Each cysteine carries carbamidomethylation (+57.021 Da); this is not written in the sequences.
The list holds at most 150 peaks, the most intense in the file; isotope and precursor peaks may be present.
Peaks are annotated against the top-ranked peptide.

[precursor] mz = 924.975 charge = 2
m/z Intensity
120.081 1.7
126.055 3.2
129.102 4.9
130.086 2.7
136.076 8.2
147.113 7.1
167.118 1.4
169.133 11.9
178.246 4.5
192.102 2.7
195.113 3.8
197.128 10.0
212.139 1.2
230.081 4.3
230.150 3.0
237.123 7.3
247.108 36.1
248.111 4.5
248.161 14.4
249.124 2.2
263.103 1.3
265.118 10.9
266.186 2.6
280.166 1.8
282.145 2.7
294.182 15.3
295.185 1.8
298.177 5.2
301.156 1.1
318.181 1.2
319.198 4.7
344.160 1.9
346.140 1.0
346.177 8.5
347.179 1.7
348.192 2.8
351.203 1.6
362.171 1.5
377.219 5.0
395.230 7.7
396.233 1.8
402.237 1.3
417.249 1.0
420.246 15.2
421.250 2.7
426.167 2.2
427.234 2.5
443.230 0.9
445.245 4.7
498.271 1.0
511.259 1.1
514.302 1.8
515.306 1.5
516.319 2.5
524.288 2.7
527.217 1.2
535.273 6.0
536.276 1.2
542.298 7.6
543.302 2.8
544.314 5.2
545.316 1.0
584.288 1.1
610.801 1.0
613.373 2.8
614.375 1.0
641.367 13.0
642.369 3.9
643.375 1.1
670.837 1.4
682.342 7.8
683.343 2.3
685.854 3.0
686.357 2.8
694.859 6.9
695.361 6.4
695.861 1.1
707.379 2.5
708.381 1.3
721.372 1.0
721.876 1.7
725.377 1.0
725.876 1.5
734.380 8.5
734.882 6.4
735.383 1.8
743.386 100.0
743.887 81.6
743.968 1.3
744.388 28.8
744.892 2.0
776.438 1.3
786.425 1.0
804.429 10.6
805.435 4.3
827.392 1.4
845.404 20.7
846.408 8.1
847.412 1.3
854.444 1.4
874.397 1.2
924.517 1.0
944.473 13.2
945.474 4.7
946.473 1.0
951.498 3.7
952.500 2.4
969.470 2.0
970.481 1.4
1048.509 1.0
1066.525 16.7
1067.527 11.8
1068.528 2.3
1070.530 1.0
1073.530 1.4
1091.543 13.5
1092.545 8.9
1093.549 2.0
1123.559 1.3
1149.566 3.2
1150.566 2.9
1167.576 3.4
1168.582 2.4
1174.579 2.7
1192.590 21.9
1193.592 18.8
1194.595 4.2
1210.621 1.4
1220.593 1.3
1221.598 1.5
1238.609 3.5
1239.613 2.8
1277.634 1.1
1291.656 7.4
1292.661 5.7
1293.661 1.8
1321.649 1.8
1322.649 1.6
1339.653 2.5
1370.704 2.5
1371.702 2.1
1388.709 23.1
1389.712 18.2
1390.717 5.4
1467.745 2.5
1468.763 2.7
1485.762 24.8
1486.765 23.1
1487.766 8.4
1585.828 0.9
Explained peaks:
- F immonium, 120.081
- y1-H2O, 129.102
- y1-NH3, 130.086
- Y immonium, 136.076
- y1, 147.113
- PP-CO internal, 167.118
- VP-CO internal, 169.133
- PP internal, 195.113
- VP internal, 197.128
- y2-H2O, 230.150
- a2, 237.123
- b2-H2O, 247.108
- b2-H2O isotope, 248.111
- y2, 248.161
- TF internal, 249.124
- FD internal, 263.103
- b2, 265.118
- TVP-H2O internal, 280.166
- VPP internal, 294.182
- VPP internal isotope, 295.185
- TVP internal, 298.177
- y3, 319.198
- b3-H2O, 346.177
- b3-H2O isotope, 347.179
- VTF internal, 348.192
- TVPP internal, 395.230
- TVPP internal isotope, 396.233
- y4-H2O, 402.237
- y4, 420.246
- y4 isotope, 421.250
- YFD internal, 426.167
- b4-H2O, 443.230
- PVTF internal, 445.245
- TFVY internal, 511.259
- YFDT internal, 527.217
- y5, 535.273
- y5 isotope, 536.276
- PPVTF internal, 542.298
- PPVTF internal isotope, 543.302
- PVTFV internal, 544.314
- PVTFV internal isotope, 545.316
- PPVTFV internal, 641.367
- PPVTFV internal isotope, 642.369
- PPVTFV internal 2nd isotope, 643.375
- y6, 682.342
- y6 isotope, 683.343
- y12-H2O++, 685.854
- y12-H2O++ isotope, 686.357
- y12++, 694.859
- y12++ isotope, 695.361
- y12++ 2nd isotope, 695.861
- PVTFVY internal, 707.379
- PVTFVY internal isotope, 708.381
- y13-H2O++, 734.380
- y13-H2O++ isotope, 734.882
- y13-H2O++ 2nd isotope, 735.383
- y13++, 743.386
- y13++ isotope, 743.887
- y13++ 2nd isotope, 744.388
- y13++ 3rd isotope, 744.892
- y7-H2O, 827.392
- y7, 845.404
- y7 isotope, 846.408
- y7 2nd isotope, 847.412
- y8, 944.473
- y8 isotope, 945.474
- y8 2nd isotope, 946.473
- y9-H2O, 1073.530
- y9, 1091.543
- y9 isotope, 1092.545
- y9 2nd isotope, 1093.549
- y10-H2O, 1174.579
- y10, 1192.590
- y10 isotope, 1193.592
- y10 2nd isotope, 1194.595
- y11, 1291.656
- y11 isotope, 1292.661
- y11 2nd isotope, 1293.661
- y12-H2O, 1370.704
- y12-H2O isotope, 1371.702
- y12, 1388.709
- y12 isotope, 1389.712
- y12 2nd isotope, 1390.717
- y13-H2O, 1467.745
- y13, 1485.762
- y13 isotope, 1486.765
- y13 2nd isotope, 1487.766
Proposed peptide: YTVPPVTFVYFDTATK
ID confidence: 99%
Modified residues: none | Molecular formula: C90H129N17O25 | Calculated monoisotopic mass: 1847.9346 Da | Matched intensity: 83% | Neutral mass: 1847.935 Da | Order not fixed by the main ion series: Y1-T2

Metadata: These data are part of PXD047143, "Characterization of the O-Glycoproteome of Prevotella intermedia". The specimen is from Prevotella intermedia ATCC 25611 = DSM 20706. enzyme=trypsin. The instrument in this experiment was Orbitrap Fusion Lumos.